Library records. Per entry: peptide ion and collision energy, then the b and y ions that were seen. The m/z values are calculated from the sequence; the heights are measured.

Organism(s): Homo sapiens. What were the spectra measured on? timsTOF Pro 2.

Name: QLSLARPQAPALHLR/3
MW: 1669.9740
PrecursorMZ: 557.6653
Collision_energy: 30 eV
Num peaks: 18
288.203 6 y2
329.182 30 b3
353.722 29 y6^2+
425.262 45 y3
453.269 7 y8^2+
483.280 30 b9^2+
501.796 43 y9^2+
538.346 35 y4
579.846 37 y10^2+
609.383 35 y5
615.365 81 y11^2+
671.907 47 y12^2+
706.436 17 y6
715.423 100 y13^2+
771.965 29 y14^2+
777.473 14 y7
905.532 29 y8
1002.584 43 y9

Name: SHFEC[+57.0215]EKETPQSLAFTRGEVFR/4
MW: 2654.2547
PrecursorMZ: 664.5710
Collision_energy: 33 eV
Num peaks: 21
225.098 24 b2
372.167 26 b3
421.256 22 y3
501.209 15 b4
506.272 15 y8^2+
524.214 13 b8^2+
541.791 35 y9^2+
574.737 23 b9^2+
598.333 34 y10^2+
607.320 40 y5
641.849 54 y11^2+
661.240 7 b5
705.878 6 y12^2+
754.404 100 y13^2+
790.282 16 b6
804.928 31 y14^2+
869.450 16 y15^2+
933.497 28 y16^2+
1047.420 24 b8
1078.034 60 y18^2+
1148.468 13 b9

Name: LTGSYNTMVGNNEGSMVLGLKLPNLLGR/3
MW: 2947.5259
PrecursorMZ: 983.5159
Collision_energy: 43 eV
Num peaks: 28
232.140 28 y2
359.193 40 b4
512.337 41 y9^2+
540.848 12 y10^2+
597.390 47 y11^2+
636.299 27 b6
646.924 32 y12^2+
669.404 84 y6
737.346 32 b7
782.488 28 y7
848.993 76 y16^2+
868.387 14 b8
906.014 46 y17^2+
910.583 43 y8
963.035 14 y18^2+
967.455 34 b9
991.546 97 y19^2+
1023.667 15 y9
1041.080 56 y20^2+
1080.689 25 y10
1106.601 58 y21^2+
1140.572 48 b22^2+
1157.125 100 y22^2+
1193.773 29 y11
1214.146 52 y23^2+
1295.678 12 y24^2+
1339.194 13 y25^2+
1367.704 25 y26^2+

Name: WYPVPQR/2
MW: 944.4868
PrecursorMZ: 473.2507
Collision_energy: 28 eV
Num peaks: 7
303.178 16 y2
350.150 14 b2
400.230 43 y3
447.203 20 b3
499.299 13 y4
596.352 100 y5
759.415 23 y6

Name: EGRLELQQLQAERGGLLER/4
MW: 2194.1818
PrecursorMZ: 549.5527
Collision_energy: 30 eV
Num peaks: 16
343.172 51 b3
400.741 53 y7^2+
417.246 39 y3
456.257 33 b4
465.262 32 y8^2+
500.780 72 y9^2+
564.810 52 y10^2+
585.299 100 b5
621.352 35 y11^2+
644.373 50 y6
685.381 40 y12^2+
698.365 23 b12^2+
698.383 52 b6
826.442 9 b7
870.474 18 y15^2+
954.500 47 b8

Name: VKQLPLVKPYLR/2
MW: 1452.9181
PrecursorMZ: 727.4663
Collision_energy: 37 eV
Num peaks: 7
356.229 16 b3
451.266 79 y3
469.313 72 b4
548.319 15 y4
676.414 71 y5
778.519 15 b7
985.619 100 y8

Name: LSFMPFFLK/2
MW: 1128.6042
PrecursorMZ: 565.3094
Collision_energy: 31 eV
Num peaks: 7
348.192 10 b3
407.265 43 y3
554.334 18 y4
651.386 100 y5
782.427 20 y6
929.495 10 y7
1016.527 19 y8

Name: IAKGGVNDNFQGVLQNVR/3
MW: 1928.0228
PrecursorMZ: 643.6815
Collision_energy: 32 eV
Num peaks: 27
315.190 15 y5^2+
370.245 6 b4
388.230 28 y3
427.266 20 b5
435.227 11 b9^2+
457.264 15 y8^2+
508.762 47 b10^2+
516.289 31 y4
526.335 58 b6
530.799 17 y9^2+
601.302 45 b12^2+
629.373 100 y5
702.355 18 y12^2+
728.441 57 y6
755.405 43 b8
771.407 5 b15^2+
785.463 91 y7
869.448 25 b9
872.958 25 y16^2+
913.521 35 y8
1016.516 29 b10
1060.590 12 y9
1144.575 32 b11
1174.633 6 y10
1201.596 22 b12
1300.664 5 b13
1413.749 6 b14